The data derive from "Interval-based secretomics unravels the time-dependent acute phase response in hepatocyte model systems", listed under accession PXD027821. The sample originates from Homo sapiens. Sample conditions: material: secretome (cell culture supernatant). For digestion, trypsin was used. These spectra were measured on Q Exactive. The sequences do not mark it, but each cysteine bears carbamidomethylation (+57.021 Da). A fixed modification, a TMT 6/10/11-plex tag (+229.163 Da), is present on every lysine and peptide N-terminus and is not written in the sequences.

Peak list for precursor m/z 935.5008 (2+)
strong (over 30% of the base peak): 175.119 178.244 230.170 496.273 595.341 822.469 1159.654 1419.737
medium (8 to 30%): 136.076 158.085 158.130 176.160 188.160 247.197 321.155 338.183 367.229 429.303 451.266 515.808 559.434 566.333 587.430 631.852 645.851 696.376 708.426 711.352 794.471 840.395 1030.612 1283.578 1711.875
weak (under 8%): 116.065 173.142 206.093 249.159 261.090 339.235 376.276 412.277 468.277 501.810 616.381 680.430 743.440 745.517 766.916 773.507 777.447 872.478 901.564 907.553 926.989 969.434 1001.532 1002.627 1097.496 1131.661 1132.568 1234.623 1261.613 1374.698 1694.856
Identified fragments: y1+ +R at 175.119, y2+ +Y at 338.183, y3+ +L at 451.266, y5+ +ME at 711.352, y6+ +E at 840.395, y7+ +E at 969.434, y8+ +Q at 1097.496, y9+ +W at 1283.578, b1+ +K at 587.430, b2+ +W at 773.507, b3+ +Q at 901.564, b4+ +E at 1030.612, b5+ +E at 1159.654, b6++ +M at 645.851, b7+ +E at 1419.737, b8++ +L at 766.916, y2-NH3+ at 321.155, a1+ at 559.434, a2+ at 745.517, a5+ at 1131.661, precursor-NH3++ at 926.989, immonium Y at 136.076, tag ion at 230.170
Plausible peptides:
1. KWQEEMELYR (very strong)
Mods: only the fixed ones; Precursor error: +0.5 ppm; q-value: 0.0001; Organism: Homo sapiens; Observed mass: 1868.987 Da